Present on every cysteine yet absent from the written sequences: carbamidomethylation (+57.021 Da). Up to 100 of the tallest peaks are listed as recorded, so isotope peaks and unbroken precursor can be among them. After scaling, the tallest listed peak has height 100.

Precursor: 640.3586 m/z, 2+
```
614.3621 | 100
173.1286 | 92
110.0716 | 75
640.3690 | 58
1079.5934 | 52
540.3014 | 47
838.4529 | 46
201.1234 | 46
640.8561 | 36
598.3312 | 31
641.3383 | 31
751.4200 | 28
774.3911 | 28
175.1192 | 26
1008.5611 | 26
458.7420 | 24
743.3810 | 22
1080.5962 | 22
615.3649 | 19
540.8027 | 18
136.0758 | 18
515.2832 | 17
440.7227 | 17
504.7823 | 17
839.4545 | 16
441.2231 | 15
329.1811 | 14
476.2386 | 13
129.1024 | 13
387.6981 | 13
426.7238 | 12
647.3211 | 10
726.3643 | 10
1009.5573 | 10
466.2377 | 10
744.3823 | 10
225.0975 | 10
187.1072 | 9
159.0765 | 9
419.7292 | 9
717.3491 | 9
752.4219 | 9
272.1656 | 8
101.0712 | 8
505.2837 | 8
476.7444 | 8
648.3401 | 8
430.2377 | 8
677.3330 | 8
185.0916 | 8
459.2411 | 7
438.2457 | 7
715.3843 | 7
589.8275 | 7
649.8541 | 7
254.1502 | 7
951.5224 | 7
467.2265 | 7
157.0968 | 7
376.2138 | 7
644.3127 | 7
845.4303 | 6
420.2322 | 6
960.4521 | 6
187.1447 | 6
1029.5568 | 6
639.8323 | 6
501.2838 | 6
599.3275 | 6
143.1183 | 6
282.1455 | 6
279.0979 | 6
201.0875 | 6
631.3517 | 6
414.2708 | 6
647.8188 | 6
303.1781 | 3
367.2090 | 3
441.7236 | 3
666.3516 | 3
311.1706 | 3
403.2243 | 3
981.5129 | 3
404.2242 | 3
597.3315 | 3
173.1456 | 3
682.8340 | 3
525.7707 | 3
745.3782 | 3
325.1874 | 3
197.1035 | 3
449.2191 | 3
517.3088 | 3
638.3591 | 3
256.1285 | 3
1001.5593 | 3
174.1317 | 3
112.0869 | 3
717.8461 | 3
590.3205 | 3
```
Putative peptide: TVAGLSHPLTGAR
Confidence: 0.99
PTMs: none | Chemical formula: C55H94N18O17 | Calculated monoisotopic mass: 1278.7044 Da | Share of listed intensity explained: 54% | Backbone bonds with an ion: 9 of 12 | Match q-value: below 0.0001 | Protein match: Adenylate cyclase (FRAAL6555, Q0RBK6) | Location: 342-354 | Measured neutral mass: 1278.703 Da | Order not shown by the fragments: T1-V2, L9-T10, G11-A12
Peak annotations: 110.0716: Imm-H; 112.0869: Imm-R-17; 173.1286: a2; 174.1317: a2 M+1; 175.1192: y1; 197.1035: internal-SH-28; 201.1234: b2; 225.0975: internal-SH; 254.1502: b3-18; 303.1781: y3; 311.1706: b4-18; 329.1811: b4; 367.2090: y7-18^2; 376.2138: y7^2; 419.7292: y8^2; 420.2322: y8^2 M+1; 504.7823: y10^2; 505.2837: y10^2 M+1; 517.3088: y5; 540.3014: y11^2; 540.8027: y11^2 M+1; 597.3315: y6-17; 614.3621: y6; 615.3649: y6 M+1; 631.3517: parent-18^2; 638.3591: a7; 648.3401: b7-18; 666.3516: b7; 751.4200: y7; 752.4219: y7 M+1; 838.4529: y8; 839.4545: y8 M+1; 1008.5611: y10; 1009.5573: y10 M+1; 1079.5934: y11; 1080.5962: y11 M+1
Likely co-fragmented peptide: SAYDAPPAYGNR (2+), giving 159.0765: b2; 677.3330: y6; 774.3911: y7; 845.4303: y8; 960.4521: y9

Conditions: This one is from Frankia alni ACN14a. Recorded for this sample: strain: ACN14a. Proteins were proteolysed with trypsin. MS instrument: Q Exactive.